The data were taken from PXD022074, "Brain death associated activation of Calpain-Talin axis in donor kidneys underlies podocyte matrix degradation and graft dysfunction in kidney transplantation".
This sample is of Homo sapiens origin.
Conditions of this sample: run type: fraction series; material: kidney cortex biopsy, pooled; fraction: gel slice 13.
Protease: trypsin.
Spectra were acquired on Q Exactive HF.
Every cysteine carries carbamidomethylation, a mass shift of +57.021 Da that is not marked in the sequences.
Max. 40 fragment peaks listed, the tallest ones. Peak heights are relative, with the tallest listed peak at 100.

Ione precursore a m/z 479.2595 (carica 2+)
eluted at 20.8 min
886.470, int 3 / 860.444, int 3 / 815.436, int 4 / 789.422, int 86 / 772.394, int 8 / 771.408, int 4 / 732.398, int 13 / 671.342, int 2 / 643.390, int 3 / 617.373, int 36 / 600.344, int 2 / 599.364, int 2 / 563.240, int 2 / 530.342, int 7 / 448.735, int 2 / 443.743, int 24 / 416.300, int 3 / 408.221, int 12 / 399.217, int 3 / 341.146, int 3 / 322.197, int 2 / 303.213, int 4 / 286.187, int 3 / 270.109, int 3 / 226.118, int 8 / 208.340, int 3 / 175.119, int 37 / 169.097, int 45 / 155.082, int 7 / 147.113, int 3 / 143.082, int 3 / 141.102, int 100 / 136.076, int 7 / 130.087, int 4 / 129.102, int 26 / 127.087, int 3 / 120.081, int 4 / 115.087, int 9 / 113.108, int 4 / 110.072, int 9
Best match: unknown